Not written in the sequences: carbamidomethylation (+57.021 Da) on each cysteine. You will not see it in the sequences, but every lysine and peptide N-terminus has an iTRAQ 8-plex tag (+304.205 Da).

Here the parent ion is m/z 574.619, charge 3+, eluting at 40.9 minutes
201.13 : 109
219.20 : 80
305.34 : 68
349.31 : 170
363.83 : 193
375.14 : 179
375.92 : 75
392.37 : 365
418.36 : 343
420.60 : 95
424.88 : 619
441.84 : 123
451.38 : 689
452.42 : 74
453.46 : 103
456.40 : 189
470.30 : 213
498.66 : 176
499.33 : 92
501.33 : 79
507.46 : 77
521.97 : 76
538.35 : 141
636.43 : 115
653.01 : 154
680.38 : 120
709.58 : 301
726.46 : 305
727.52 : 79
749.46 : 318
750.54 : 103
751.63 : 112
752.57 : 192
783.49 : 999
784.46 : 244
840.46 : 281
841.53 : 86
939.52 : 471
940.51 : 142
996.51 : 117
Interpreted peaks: y_4 at 783.49 | y_1 at 451.38 | b_5 at 939.52 | y_4++ at 392.37 | b_1 at 418.36 | y_3 at 726.46 | b_4 at 840.46 | y_4 13C at 784.46 | b_5++ at 470.30 | y_3++ at 363.83 | b_6++ at 498.66 | y_8++ at 653.01 | b_5 13C at 940.51 | y_5++ at 441.84 | b_3 at 680.38 | b_6 at 996.51 | b_8++ at 636.43 | b_4++ at 420.60 | b_4 13C at 841.53 | y_3 13C at 727.52 | y_6++ at 521.97 | y_1 13C at 452.42
Potential peptides:
1. IM[Oxidation]DCVGCDK (99%)
Modifications: oxidation on M2; Formula: C56[13C]14H120N18[15N]2O23S3; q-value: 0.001; Protein: Endoplasmic reticulum oxidoreductase 1 beta (Ero1b, A0A8I6A3H1); Position in protein: 387-395; Observed mass: 1720.835 Da; Order taken from the database: M2-D3, C7-D8

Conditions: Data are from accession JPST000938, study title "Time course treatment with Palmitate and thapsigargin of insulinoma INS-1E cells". The material is from Rattus rattus. Experimental condition: material: INS-1E insulinoma cells; strain: INS-1E. The protein sample was treated with trypsin for digestion. Fragmentation: CID; instrument: LTQ Orbitrap Velos. MS2 resolution: low (0.5 m/z tolerance).